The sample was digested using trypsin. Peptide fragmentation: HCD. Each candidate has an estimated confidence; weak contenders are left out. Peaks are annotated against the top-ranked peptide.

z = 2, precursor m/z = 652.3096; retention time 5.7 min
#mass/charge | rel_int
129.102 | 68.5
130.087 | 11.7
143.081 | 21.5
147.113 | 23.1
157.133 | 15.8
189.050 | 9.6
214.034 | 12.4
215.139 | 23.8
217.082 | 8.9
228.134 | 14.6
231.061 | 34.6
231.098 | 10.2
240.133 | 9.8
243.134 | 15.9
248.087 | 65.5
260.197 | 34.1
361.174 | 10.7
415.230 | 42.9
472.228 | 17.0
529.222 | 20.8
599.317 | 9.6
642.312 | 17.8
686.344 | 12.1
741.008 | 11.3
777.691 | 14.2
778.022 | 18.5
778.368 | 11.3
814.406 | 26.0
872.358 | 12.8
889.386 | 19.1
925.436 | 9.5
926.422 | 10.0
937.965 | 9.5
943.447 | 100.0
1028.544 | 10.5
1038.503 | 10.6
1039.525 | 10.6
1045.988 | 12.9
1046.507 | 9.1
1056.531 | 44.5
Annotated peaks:
ion	m/z
b9	943.447
y2	248.087
b10	1056.531
b4	415.230
y2-NH3	231.061
b8	814.406
int. EI-CO	215.139
int. PSSQE	529.222
y8	889.386
int. PSSQEI	642.312
b9++	472.228
int. EI	243.134
int. IN	228.134
y8-NH3	872.358
b7	686.344
y3	361.174
b9-NH3	926.422
b2-NH3	240.133
b6	599.317
b9-H2O	925.436
Peptide: KQSAPSSQEIND
Probability: 99%
PTMs: none
Calculated monoisotopic mass: 1302.6052 Da
Precursor error: -0.4 ppm
Matched intensity: 61%
Backbone bonds with an ion: 6 of 11
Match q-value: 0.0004
Measured neutral mass: 1302.605 Da
Specificity: one end was not made by the enzyme